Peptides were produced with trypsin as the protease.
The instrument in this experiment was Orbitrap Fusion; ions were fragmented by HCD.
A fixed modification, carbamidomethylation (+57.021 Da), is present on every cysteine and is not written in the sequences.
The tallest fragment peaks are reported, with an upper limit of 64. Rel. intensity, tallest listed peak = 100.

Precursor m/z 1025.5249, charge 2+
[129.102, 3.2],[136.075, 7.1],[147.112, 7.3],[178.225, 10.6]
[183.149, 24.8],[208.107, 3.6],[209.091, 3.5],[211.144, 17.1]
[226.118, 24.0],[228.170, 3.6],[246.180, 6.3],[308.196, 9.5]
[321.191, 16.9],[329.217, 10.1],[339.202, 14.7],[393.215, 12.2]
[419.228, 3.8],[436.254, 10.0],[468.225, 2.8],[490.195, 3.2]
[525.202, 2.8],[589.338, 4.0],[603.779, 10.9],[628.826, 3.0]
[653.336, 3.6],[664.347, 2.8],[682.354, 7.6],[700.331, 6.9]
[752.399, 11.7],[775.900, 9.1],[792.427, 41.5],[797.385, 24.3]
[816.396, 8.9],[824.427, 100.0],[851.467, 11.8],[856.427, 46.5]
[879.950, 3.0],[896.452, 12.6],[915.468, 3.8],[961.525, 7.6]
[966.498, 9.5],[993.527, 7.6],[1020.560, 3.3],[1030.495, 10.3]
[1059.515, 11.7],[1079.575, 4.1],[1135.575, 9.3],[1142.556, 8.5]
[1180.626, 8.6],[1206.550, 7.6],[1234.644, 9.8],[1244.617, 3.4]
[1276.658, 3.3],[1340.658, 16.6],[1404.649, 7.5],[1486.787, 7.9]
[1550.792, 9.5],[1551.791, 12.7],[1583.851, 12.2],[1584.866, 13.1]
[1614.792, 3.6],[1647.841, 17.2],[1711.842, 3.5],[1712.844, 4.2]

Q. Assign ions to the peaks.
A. 147.112 y1 | 246.180 y2 | 393.215 y3 | 653.336 y5 | 816.396 y6 | 915.468 y7 | 1030.495 y8 | 1244.617 y10 | 1404.649 y11 | 1614.792 y13 | 1711.842 y14 | 856.427 y14²⁺ | 211.144 b2 | 339.202 b3 | 436.254 b4 | 1020.560 b9 | 1135.575 b10 | 1234.644 b11 | 129.102 y1-H2O | 228.170 y2-H2O | 329.217 y3-CH4SO | 589.338 y5-CH4SO | 752.399 y6-CH4SO | 851.467 y7-CH4SO | 966.498 y8-CH4SO | 1079.575 y9-CH4SO | 1180.626 y10-CH4SO | 1340.658 y11-CH4SO | 1550.792 y13-CH4SO | 1647.841 y14-CH4SO | 824.427 y14-CH4SO²⁺ | 321.191 b3-H2O | 419.228 b4-NH3 | 183.149 a2 | 993.527 p-CH4SO²⁺ | 308.196 internal PPI | 468.225 internal PPIC | 490.195 internal CTID | 525.202 internal DVYM[+15.9949] | 682.354 internal PPICTI | 700.331 internal PICTID | 136.075 imm. Y | 1551.791 y13-CH4SO+i | 1712.844 y14+i

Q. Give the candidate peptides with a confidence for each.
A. LPQPPICTIDVYM[+15.9949]IM[+15.9949]VK
Certainty: firm, 99%

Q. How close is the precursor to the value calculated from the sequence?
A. Error in ppm: +0.2 (calculated m/z 1025.5247).